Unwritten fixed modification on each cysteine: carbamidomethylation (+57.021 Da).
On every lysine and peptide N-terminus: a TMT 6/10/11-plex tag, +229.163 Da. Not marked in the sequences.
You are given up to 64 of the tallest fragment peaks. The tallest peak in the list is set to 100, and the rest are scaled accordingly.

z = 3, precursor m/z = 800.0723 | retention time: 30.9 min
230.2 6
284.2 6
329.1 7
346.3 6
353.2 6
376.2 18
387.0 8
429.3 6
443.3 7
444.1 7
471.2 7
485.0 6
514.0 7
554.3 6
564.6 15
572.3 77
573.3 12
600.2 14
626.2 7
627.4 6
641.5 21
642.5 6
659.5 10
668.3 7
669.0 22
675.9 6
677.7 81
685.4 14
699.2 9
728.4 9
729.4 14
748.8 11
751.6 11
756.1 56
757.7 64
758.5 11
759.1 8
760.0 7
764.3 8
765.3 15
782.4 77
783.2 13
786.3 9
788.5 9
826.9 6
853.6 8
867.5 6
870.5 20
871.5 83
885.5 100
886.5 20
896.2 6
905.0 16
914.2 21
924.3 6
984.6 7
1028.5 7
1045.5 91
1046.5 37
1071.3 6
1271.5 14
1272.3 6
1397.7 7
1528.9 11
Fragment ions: -
Peptide matches: unidentified

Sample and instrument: The study covers Homo sapiens and Mus musculus. Sample details: material: sorted blood reticulocytes; method: TMT multiplexed, SPS-MS3 with FAIMS; fraction: BPRP fraction 06. The proteins were cleaved with trypsin. MS/MS fragmentation: CID. Fragments were measured at unit resolution, so match them within 0.5 m/z.